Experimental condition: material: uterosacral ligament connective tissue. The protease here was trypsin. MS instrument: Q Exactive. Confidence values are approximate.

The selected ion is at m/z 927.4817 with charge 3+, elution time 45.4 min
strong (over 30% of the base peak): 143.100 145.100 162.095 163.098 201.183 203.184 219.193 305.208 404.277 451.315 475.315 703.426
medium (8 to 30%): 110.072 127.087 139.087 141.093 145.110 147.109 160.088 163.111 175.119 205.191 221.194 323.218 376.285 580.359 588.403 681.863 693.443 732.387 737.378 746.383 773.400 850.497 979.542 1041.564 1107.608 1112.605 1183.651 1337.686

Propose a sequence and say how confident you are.
[iTRAQ8plex]-VALDFEQEMAMVASSSSLEK[iTRAQ8plex]
Estimated confidence: confident, 99%

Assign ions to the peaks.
{"404.277": "b_1", "451.315": "y_1", "703.426": "b_4", "475.315": "b_2", "979.542": "b_6", "588.403": "b_3", "580.359": "y_2", "850.497": "b_5", "1041.564": "y_7", "376.285": "a_1", "1112.605": "y_8", "1107.608": "b_7", "693.443": "y_3"}

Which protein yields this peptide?
POTE ankyrin domain family member J (POTEJ, P0CG39), residues 882 to 901.

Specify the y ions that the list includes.
y1, y2, y3, y7 and y8.